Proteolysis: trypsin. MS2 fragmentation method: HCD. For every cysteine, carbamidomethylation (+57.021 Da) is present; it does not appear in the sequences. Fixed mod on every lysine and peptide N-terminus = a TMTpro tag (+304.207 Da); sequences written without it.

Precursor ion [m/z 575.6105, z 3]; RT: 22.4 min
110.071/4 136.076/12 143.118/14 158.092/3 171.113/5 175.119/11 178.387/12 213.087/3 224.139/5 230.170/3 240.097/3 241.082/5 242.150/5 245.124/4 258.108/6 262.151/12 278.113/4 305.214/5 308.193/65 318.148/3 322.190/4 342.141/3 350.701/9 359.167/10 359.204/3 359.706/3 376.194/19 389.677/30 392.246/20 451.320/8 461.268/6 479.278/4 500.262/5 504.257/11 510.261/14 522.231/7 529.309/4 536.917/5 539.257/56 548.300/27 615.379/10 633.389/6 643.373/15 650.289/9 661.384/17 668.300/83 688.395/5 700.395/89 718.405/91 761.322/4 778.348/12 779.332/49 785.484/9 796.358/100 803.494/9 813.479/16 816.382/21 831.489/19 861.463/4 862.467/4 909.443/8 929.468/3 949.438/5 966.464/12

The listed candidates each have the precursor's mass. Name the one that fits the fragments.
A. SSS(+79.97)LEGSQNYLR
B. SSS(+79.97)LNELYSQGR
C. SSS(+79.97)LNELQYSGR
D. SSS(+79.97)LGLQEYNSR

Result: D, SSS(+79.97)LGLQEYNSR. Count of matched b and y ions: 4 for A, 4 for B, 4 for C and 12 for D.

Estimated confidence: 90%
Next best: SS(+79.97)SLGLQEYNSR - 10%
Fragment assignments, assuming the first: 136.08 (Y immonium) | 143.12 (int LG-CO) | 158.09 (y1-NH3) | 171.11 (int LG) | 175.12 (y1) | 240.10 (int QE-H2O) | 242.15 (int LQ) | 245.12 (y2-NH3) | 258.11 (int QE) | 262.15 (y2) | 278.11 (int YN) | 305.21 (tag ion) | 359.17 (y3-NH3) | 376.19 (y3) | 389.68 (y6-H2O++) | 392.25 (b1) | 461.27 (b2-H2O) | 479.28 (b2) | 522.23 (y4-NH3) | 539.26 (y4) | 548.30 (b3-H3PO4) | 650.29 (y5-H2O) | 661.38 (b4-H3PO4) | 668.30 (y5) | 718.41 (b5-H3PO4) | 778.35 (y6-H2O) | 779.33 (y6-NH3) | 796.36 (y6) | 816.38 (b5) | 831.49 (b6-H3PO4) | 909.44 (y7) | 929.47 (b6) | 949.44 (y8-NH3) | 966.46 (y8)